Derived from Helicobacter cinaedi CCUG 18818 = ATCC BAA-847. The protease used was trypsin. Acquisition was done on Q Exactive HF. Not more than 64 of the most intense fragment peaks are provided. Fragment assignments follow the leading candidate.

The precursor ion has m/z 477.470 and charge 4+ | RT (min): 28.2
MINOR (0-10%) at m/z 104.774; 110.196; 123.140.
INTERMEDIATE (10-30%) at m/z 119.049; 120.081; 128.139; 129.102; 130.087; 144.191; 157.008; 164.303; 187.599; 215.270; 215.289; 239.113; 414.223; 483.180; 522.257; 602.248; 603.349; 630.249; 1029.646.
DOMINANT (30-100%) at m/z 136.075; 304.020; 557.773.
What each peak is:
120.081: F immonium
129.102: y1-H2O
130.087: y1-NH3
136.075: Y immonium
239.113: b2
414.223: y7²⁺
483.180: b4
522.257: y9²⁺
557.773: y10²⁺
603.349: y5
630.249: b5
Peptide call: THDEFYASESHKDNVK - 90%
Modified residues: none | Formula: C82H119N23O30 | Theoretical neutral mass: 1905.8493 Da | Backbone bonds with an ion: 7 of 15 | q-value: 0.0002 | Protein match: Uncharacterized protein (HCBAA847_0770, A0AAI8QGS8) | Position in protein: 8-23 | Species: Helicobacter cinaedi | Measured neutral mass: 1905.851 Da | Stretches of unproven order: T1-H2, D3-E4, S8-E9, S10-H11, K12-K16